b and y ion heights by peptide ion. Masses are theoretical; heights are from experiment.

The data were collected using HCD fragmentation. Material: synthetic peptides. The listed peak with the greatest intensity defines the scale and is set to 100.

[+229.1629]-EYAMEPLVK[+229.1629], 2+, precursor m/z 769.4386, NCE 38
359.213; 70 [b1]
376.276; 81 [y1]
475.344; 32 [y2]
522.276; 46 [b2]
588.428; 8 [y3]
593.313; 67 [b3]
685.481; 100 [y4]
724.354; 41 [b4]
814.524; 12 [y5]
853.396; 62 [b5]
945.564; 9 [y6]
950.449; 10 [b6]
1016.601; 8 [y7]
1063.533; 12 [b7]
1162.602; 6 [b8]
1179.665; 5 [y8]

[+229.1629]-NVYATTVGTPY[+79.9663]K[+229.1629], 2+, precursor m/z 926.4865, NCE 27
344.213; 34 [b1]
376.276; 50 [y1]
443.282; 58 [b2]
606.345; 49 [b3]
677.382; 48 [b4]
716.358; 100 [y3]
778.430; 26 [b5]
817.406; 19 [y4]
874.427; 77 [y5]
879.477; 41 [b6]
973.496; 20 [y6]
978.546; 67 [b7]
1035.567; 16 [b8]
1074.543; 18 [y7]
1136.615; 57 [b9]
1175.591; 23 [y8]
1246.628; 27 [y9]
1409.692; 24 [y10]
1476.697; 14 [b11]

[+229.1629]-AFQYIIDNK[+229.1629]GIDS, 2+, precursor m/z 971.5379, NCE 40
301.207; 99 [b1]
448.276; 65 [b2]
576.334; 100 [b3]
739.398; 75 [b4]
748.440; 14 [y5]
776.450; 5 [b9^2]
804.961; 7 [b10^2]
852.482; 35 [b5]
862.483; 30 [y6]
919.017; 3 [b12^2]
965.566; 13 [b6]
977.510; 11 [y7]
1080.593; 21 [b7]
1090.594; 9 [y8]
1194.636; 5 [b8]
1203.678; 3 [y9]
1366.742; 2 [y10]

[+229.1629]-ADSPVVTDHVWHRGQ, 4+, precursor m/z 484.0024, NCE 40
301.207; 6 [b1]
360.199; 9 [y3]
416.234; 46 [b2]
460.236; 11 [y7^2]
497.258; 19 [y4]
503.266; 100 [b3]
517.749; 3 [y8^2]
568.273; 6 [y9^2]
600.319; 2 [b4]
617.807; 6 [y10^2]
683.337; 36 [y5]
699.387; 7 [b5]
782.406; 14 [y6]
919.465; 3 [y7]
1034.491; 2 [y8]
1135.539; 1 [y9]

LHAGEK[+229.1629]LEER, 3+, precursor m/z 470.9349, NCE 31
175.119; 5 [y1]
251.150; 25 [b2]
304.162; 8 [y2]
322.187; 5 [b3]
452.277; 3 [y5^2]
516.798; 2 [y6^2]
545.309; 27 [y7^2]
554.322; 1 [b8^2]
580.827; 100 [y8^2]
649.357; 6 [y9^2]

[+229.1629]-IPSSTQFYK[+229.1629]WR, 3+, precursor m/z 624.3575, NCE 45
175.119; 62 [y1]
343.254; 100 [b1]
359.732; 4 [y3^2]
361.198; 14 [y2]
527.339; 15 [b3]
614.371; 14 [b4]
629.351; 4 [y7^2]
715.419; 8 [b5]
716.383; 5 [y9^2]
718.456; 5 [y3]
764.909; 15 [y10^2]
843.477; 12 [b6]
881.519; 12 [y4]
1028.588; 16 [y5]
1156.646; 9 [y6]
1257.694; 5 [y7]
1344.726; 7 [y8]
1431.758; 6 [y9]

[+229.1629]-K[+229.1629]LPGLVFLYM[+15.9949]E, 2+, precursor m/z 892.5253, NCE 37
148.060; 1 [y1]
295.096; 29 [y2]
458.159; 10 [y3]
484.339; 60 [b5^2]
533.873; 100 [b6^2]
571.243; 1 [y4]
587.428; 30 [b1]
607.407; 97 [b7^2]
663.949; 27 [b8^2]
700.512; 23 [b2]
745.481; 2 [b9^2]
854.586; 4 [b4]
967.670; 13 [b5]
1066.739; 12 [b6]
1213.807; 9 [b7]
1326.891; 3 [b8]

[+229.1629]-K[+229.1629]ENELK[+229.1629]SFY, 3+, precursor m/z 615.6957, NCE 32
294.218; 14 [b1^2]
358.739; 50 [b2^2]
415.760; 29 [b3^2]
480.282; 100 [b4^2]
536.824; 43 [b5^2]
587.428; 7 [b1]
715.453; 29 [b6^2]
716.471; 14 [b2]
758.969; 14 [b7^2]
773.440; 64 [y4]
830.514; 14 [b3]
886.524; 64 [y5]
959.556; 21 [b4]
1015.566; 29 [y6]
1072.640; 21 [b5]
1129.609; 36 [y7]
1258.652; 21 [y8]

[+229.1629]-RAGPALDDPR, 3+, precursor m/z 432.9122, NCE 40
175.119; 59 [y1]
193.639; 3 [b1^2]
257.669; 4 [b3^2]
272.172; 100 [y2]
306.195; 7 [b4^2]
341.714; 10 [b5^2]
386.271; 2 [b1]
398.256; 3 [b6^2]
455.769; 20 [b7^2]
513.282; 9 [b8^2]
611.383; 3 [b4]
682.420; 7 [b5]
910.531; 1 [b7]

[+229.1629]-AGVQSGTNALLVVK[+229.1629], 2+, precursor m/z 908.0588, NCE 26
301.207; 24 [b1]
358.229; 10 [b2]
376.276; 100 [y1]
457.297; 46 [b3]
475.344; 73 [y2]
574.413; 48 [y3]
585.356; 39 [b4]
672.388; 18 [b5]
679.914; 2 [y11^2]
687.497; 29 [y4]
729.409; 9 [b6]
757.959; 1 [y13^2]
800.581; 16 [y5]
830.457; 13 [b7]
871.618; 11 [y6]
944.500; 12 [b8]
985.661; 10 [y7]
1015.537; 19 [b9]
1128.621; 27 [b10]
1143.730; 15 [y9]
1230.762; 21 [y10]
1241.705; 31 [b11]
1340.774; 38 [b12]
1358.820; 21 [y11]
1439.842; 33 [b13]
1514.910; 11 [y13]

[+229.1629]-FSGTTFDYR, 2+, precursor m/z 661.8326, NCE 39
175.119; 13 [y1]
338.182; 100 [y2]
377.239; 9 [b1]
464.271; 4 [b2]
521.292; 4 [b3]
622.340; 7 [b4]
723.387; 7 [b5]
859.394; 1 [y7]
870.456; 3 [b6]
946.427; 4 [y8]
985.483; 28 [b7]
1148.546; 2 [b8]

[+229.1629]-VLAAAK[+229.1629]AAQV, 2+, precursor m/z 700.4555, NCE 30
246.145; 2 [y2]
329.239; 61 [b1]
442.323; 38 [b2]
506.850; 31 [b6^2]
513.360; 30 [b3]
542.368; 37 [b7^2]
577.887; 75 [b8^2]
584.397; 20 [b4]
641.916; 100 [b9^2]
655.434; 15 [b5]
745.477; 16 [y5]
816.514; 16 [y6]
887.551; 25 [y7]
958.588; 30 [y8]
1012.692; 4 [b6]
1071.672; 41 [y9]
1154.766; 3 [b8]